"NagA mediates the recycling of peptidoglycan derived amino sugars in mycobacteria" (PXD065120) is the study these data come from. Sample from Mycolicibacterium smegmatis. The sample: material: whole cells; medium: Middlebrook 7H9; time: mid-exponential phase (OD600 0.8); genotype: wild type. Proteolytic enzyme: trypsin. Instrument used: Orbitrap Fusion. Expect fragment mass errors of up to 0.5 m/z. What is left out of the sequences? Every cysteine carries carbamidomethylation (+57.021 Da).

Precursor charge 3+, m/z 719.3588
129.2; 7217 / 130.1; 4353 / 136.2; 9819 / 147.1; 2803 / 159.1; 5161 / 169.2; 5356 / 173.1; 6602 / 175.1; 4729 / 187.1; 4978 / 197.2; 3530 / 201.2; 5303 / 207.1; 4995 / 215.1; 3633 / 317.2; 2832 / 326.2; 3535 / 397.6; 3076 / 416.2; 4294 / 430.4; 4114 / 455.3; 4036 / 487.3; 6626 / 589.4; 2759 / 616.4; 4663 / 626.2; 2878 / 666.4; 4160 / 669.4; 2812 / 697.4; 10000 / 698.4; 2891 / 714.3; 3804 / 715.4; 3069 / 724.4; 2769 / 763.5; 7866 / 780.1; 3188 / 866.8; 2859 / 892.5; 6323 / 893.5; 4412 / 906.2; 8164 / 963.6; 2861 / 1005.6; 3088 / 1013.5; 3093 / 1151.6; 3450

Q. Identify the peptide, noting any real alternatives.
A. ERDPQAPVEELEFEAAIGR
Est. probability: 99%

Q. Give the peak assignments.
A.
mz,ion
175.1,y1 +R
173.1,y3^2 +IG
416.2,y4 +A
487.3,y5 +A
616.4,y6 +E
763.5,y7 +F
892.5,y8 +E
1005.6,y9 +L
201.2,b3^2 +ERD
626.2,b5 +PQ
1151.6,b10
669.4,a6
697.4,b6 or b12^2

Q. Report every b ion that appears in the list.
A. b3, b5 and b10.

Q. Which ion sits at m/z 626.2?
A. m/z 626.2 = b5; the first 5 residues (ERDPQ), charge 1+.

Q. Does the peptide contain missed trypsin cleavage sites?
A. n = 1; after R2.